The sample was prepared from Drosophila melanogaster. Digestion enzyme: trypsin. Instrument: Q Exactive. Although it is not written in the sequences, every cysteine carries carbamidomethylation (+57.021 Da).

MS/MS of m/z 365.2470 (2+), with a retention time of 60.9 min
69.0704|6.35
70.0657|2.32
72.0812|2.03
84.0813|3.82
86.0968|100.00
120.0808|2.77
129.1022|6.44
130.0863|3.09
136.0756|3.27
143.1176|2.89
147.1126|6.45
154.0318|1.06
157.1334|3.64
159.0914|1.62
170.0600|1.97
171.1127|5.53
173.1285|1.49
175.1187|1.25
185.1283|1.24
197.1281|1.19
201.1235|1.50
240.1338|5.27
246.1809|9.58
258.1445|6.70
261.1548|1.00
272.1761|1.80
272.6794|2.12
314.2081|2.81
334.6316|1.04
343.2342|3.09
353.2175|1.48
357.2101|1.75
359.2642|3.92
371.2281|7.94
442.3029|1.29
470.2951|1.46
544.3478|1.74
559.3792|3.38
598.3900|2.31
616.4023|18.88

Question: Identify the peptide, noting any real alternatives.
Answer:
1. IGSIIVK | secure, 98%

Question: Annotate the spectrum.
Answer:
y(1) 147.1126
y(2) 246.1809
y(3) 359.2642
y(5) 559.3792
y(6) 616.4023
b(2) 171.1127
b(3) 258.1445
b(4) 371.2281
y(1)-18 129.1022
y(1)-17 130.0863
y(6)-18 598.3900
b(3)-18 240.1338
b(4)-18 353.2175
a(2) 143.1176
a(4) 343.2342
int SI-28 173.1285
int SI 201.1235
int SII 314.2081
imm(V) 72.0812
imm(K-17) 84.0813
imm(L/I) 86.0968

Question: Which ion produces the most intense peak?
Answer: Peak at m/z 86.0968, assigned imm(L/I): the immonium ion of leucine or isoleucine.